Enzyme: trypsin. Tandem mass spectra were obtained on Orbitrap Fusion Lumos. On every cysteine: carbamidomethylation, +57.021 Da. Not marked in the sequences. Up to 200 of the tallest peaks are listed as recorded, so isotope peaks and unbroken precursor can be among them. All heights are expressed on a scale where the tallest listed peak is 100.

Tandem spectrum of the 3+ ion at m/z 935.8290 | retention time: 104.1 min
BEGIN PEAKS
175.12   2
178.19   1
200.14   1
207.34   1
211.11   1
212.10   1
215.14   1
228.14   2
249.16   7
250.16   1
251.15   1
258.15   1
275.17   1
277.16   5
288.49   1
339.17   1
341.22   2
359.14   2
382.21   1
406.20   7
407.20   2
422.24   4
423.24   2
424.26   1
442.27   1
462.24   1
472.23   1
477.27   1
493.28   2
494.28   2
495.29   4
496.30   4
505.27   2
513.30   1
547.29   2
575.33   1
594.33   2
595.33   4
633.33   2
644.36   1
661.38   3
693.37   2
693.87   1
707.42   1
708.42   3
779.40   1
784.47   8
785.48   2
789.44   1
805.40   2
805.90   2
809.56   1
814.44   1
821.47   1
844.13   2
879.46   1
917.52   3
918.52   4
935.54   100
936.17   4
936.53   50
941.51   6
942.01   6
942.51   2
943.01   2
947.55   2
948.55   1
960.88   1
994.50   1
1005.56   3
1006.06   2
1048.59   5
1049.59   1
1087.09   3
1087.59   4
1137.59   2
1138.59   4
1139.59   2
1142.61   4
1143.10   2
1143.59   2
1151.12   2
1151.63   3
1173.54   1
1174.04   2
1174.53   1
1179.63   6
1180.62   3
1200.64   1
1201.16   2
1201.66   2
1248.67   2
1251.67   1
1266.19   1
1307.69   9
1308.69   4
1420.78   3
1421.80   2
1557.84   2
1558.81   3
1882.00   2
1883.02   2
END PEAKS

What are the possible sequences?
1. YLEVQYKPQVHIQMTYPLQGLTR: near certain, 99%

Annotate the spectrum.
175.12 → y1
200.14 → VQ-CO internal
215.14 → LT internal
228.14 → VQ internal
249.16 → a2
250.16 → a2 isotope
251.15 → HI internal
277.16 → b2
406.20 → b3
407.20 → b3 isotope
477.27 → a4
505.27 → b4
633.33 → b5
693.37 → b11++
693.87 → b11++ isotope
784.47 → y7
785.48 → y7 isotope
879.46 → b14++
941.51 → y16++
942.01 → y16++ isotope
942.51 → y16++ 2nd isotope
943.01 → y16++ 3rd isotope
947.55 → y8
948.55 → y8 isotope
1005.56 → y17++
1006.06 → y17++ isotope
1048.59 → y9
1049.59 → y9 isotope
1087.09 → y18++
1087.59 → y18++ isotope
1142.61 → y19-NH3++
1143.10 → y19-NH3++ isotope
1151.12 → y19++
1179.63 → y10
1200.64 → y20++
1248.67 → b10
1307.69 → y11
1308.69 → y11 isotope
1420.78 → y12
1557.84 → y13
1882.00 → y16
1883.02 → y16 isotope

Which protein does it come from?
Cell adhesion molecule 1 (CADM1, Q9BY67), residues 236 to 258.

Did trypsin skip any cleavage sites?
None.

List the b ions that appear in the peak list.
b2, b3, b4, b5, b10, b11 and b14.

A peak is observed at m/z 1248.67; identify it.
The identity of the m/z 1248.67 peak is b10: the first 10 residues (YLEVQYKPQV), charge 1+.